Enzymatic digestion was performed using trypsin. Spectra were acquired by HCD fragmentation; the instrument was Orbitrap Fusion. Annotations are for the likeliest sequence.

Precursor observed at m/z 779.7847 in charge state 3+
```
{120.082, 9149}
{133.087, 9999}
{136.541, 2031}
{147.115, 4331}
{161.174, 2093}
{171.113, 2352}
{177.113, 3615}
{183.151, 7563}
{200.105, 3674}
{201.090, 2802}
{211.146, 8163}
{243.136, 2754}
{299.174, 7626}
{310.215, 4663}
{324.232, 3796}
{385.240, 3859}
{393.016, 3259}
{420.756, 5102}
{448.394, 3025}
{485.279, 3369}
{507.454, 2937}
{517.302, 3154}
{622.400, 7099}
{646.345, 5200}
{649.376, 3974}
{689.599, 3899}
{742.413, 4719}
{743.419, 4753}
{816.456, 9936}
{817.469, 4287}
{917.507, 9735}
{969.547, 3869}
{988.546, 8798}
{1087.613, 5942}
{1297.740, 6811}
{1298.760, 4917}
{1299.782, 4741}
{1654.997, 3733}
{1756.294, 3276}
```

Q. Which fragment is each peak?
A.
y1 +K: 147.115
y5: 517.302
y6 +E: 646.345
y8 +GI: 816.456
y9 +T: 917.507
y10 +A: 988.546
y11 +V: 1087.613
y13 +PL: 1297.740
y13++: 649.376
b2 +QA: 200.105
b3 +V: 299.174
b6 +PLL: 622.400
b9 +FAE: 969.547
y7-NH3: 742.413
AV internal: 171.113
PL-CO internal: 183.151
AE internal: 201.090
PL internal: 211.146
IE internal: 243.136
VPL internal: 310.215
PLL internal: 324.232
imm(F): 120.082

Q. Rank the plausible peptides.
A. QAVPLLFAEAPLVATGIEADIAK (prob. 98%)

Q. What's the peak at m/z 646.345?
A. Assignment for m/z 646.345: y6, i.e. the last 6 residues (EADIAK), charge 1+.

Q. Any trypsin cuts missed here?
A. None present.